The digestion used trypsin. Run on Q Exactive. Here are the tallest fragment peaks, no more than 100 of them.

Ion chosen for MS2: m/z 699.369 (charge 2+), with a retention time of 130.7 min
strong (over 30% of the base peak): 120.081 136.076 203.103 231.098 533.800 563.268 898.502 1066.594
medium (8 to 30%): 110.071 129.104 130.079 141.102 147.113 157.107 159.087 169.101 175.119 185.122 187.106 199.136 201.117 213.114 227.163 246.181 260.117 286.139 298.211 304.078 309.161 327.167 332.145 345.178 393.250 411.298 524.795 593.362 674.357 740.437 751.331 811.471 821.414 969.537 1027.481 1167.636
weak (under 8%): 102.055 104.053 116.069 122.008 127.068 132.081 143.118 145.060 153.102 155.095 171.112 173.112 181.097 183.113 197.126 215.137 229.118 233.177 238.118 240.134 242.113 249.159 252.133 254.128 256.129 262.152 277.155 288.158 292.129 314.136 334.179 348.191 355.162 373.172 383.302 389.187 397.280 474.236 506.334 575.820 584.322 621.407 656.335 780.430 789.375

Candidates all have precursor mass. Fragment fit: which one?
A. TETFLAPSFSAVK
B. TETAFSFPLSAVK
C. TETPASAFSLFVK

C, TETPASAFSLFVK.

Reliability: firm
Matched peaks: y1 (147.113) | y2 (246.181) | y3 (393.250) | y4 (506.334) | y5 (593.362) | y6 (740.437) | y7 (811.471) | y8 (898.502) | y9 (969.537) | y10 (1066.594) | y10++ (533.800) | y11 (1167.636) | y11++ (584.322) | b2 (231.098) | b3 (332.145) | y1-H2O (129.104) | y10-H2O++ (524.795) | b3-H2O (314.136) | a2 (203.103) | internal PAS-H2O (238.118) | internal PAS (256.129) | internal PASA (327.167) | internal FSL (348.191) | internal PASAF (474.236) | immonium E (102.055) | immonium F (120.081)